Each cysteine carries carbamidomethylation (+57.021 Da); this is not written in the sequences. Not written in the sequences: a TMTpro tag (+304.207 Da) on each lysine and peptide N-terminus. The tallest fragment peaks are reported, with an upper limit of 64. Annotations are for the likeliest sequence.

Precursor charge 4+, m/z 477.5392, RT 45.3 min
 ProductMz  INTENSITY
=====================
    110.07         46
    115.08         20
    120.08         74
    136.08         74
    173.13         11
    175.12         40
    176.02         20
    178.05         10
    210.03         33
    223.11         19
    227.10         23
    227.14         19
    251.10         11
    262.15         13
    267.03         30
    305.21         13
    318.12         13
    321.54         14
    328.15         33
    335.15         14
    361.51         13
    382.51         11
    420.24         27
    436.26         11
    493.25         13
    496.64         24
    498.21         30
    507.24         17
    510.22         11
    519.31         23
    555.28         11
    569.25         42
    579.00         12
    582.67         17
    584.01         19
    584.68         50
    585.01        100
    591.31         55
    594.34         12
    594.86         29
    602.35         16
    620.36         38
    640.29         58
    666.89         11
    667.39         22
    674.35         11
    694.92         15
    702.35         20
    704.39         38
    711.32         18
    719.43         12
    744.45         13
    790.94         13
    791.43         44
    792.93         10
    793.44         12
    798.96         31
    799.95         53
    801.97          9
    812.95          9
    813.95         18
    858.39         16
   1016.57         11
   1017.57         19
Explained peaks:
- 175.12: y1 +R
- 321.54: y5 3+
- 594.86: y7 2+ +PE
- 694.92: y9 2+ +TV
- 744.45: y10 2+ +V
- 496.64: y10 3+
- 420.24: b1 +D
- 519.31: b2 +V
- 620.36: b3 +T
- 719.43: b4 +V
- 602.35: b3-H2O
- 305.21: tag ion
Leading candidate: DVTVPEKRQAR (prob. 99%)
Modified residues: only the fixed ones
Calculated monoisotopic mass: 1906.1245 Da
Precursor mass error: +1.7 ppm
Share of listed intensity explained: 17%
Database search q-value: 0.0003
Protein: Titin (Ttn, A2ASS6)
Taxon: Mus musculus
Neutral mass: 1906.128 Da
Residues whose order the peaks leave open: P5-E6, K7-A10

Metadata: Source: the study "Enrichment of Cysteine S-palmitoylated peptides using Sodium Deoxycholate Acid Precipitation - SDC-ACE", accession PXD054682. Species listed for the study: Acyrthosiphon pisum and Mus musculus. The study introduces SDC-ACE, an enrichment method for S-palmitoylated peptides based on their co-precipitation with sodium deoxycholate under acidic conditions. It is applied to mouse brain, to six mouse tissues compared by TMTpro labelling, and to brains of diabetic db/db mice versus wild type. Carbonate membrane enrichment, NEM blocking of free cysteines, Lys-C/trypsin digestion, TMTpro labelling, SDC acid precipitation, DTT de-palmitoylation and iodoacetamide alkylation, high-pH RP fractionation into 20 fractions; nanoLC C18, Orbitrap Exploris 480, HCD. Conditions of this sample: material: tissue membrane protein fraction (pooled TMT mix of six tissues); tmt channels: kidney, heart, brain, liver, brown adipose tissue, white adipose tissue (2 replicates each), tissue mixture; extract: SDC-ACE enriched de-palmitoylated peptides; method: TMTpro labelling, high pH RP fractionation, Orbitrap Exploris 480, HCD; fraction: high pH fraction 05. Protease: trypsin. Frag. method: HCD.